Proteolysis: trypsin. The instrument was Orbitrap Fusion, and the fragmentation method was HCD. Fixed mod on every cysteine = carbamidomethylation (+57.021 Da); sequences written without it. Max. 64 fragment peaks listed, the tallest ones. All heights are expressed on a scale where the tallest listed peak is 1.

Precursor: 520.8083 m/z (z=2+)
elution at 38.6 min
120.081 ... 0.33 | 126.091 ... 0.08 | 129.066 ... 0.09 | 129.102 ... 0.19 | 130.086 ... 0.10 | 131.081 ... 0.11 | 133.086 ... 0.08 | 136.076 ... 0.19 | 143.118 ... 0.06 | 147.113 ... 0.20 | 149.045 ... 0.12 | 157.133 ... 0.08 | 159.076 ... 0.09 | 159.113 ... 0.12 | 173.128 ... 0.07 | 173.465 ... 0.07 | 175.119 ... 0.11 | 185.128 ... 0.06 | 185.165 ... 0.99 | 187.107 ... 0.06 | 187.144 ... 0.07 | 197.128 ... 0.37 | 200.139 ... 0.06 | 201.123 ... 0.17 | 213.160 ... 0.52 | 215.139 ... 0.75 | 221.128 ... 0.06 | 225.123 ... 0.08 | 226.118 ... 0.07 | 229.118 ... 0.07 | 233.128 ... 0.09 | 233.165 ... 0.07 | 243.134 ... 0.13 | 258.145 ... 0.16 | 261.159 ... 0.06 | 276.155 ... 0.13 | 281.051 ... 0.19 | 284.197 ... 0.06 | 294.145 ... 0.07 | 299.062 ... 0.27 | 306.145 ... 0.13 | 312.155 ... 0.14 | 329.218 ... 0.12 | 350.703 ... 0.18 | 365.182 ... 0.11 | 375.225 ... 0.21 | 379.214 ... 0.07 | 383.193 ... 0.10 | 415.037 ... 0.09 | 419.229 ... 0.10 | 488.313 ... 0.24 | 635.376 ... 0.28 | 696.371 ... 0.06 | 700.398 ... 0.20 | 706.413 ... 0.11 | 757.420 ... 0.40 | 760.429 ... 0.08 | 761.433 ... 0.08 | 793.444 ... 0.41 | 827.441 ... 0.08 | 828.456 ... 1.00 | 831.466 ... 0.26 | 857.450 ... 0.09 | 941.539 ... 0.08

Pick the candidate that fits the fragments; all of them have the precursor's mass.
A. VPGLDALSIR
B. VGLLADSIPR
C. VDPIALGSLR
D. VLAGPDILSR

The answer is D, VLAGPDILSR. b and y ions matched to peaks: 4 for A, 2 for B, 3 for C and 9 for D.

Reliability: 0.98
Peak identities: 175.119 -> y1; 185.165 -> a2; 213.160 -> b2; 226.118 -> int AGP; 284.197 -> b3; 350.703 -> y6²⁺; 379.214 -> y7²⁺; 383.193 -> int GPDI; 700.398 -> y6; 757.420 -> y7; 828.456 -> y8; 941.539 -> y9